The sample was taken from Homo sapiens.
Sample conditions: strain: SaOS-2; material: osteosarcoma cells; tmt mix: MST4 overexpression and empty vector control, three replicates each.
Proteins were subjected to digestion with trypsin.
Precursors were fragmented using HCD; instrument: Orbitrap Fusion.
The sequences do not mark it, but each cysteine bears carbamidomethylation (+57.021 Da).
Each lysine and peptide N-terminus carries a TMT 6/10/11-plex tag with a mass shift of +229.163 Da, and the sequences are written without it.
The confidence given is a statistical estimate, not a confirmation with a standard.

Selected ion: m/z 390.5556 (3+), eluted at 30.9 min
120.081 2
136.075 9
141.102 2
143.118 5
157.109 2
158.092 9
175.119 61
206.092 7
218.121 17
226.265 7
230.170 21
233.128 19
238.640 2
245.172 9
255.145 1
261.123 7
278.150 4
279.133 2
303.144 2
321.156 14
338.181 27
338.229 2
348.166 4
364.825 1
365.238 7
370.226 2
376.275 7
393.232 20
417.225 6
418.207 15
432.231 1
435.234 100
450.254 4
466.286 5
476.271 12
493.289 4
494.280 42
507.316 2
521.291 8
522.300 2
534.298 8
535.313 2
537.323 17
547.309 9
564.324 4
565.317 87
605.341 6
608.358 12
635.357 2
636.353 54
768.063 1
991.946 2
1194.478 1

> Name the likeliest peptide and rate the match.
YTAAVPYR (confidence 99%)

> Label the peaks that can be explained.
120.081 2 ?
136.075 9 imm. Y
141.102 2 ?
143.118 5 ?
157.109 2 y(1)-H2O
158.092 9 y(1)-NH3
175.119 61 y(1)
206.092 7 ?
218.121 17 y(3)^2
226.265 7 ?
230.170 21 tag ion
233.128 19 internal-PY-CO
238.640 2 ?
245.172 9 ?
255.145 1 ?
261.123 7 internal-PY
278.150 4 ?
279.133 2 ?
303.144 2 ?
321.156 14 y(2)-NH3
338.181 27 y(2)
338.229 2 ?
348.166 4 ?
364.825 1 ?
365.238 7 a(1)
370.226 2 ?
376.275 7 ?
393.232 20 b(1)
417.225 6 y(3)-H2O
418.207 15 y(3)-NH3
432.231 1 ?
435.234 100 y(3)
450.254 4 ?
466.286 5 a(2)
476.271 12 b(2)-H2O
493.289 4 ?
494.280 42 b(2)
507.316 2 ?
521.291 8 ?
522.300 2 ?
534.298 8 y(4)
535.313 2 ?
537.323 17 a(3)
547.309 9 b(3)-H2O
564.324 4 ?
565.317 87 b(3)
605.341 6 y(5)
608.358 12 a(4)
635.357 2 ?
636.353 54 b(4)
768.063 1 ?
991.946 2 ?
1194.478 1 ?

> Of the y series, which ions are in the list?
y1, y2, y3, y4 and y5.

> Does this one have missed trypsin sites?
Zero missed sites.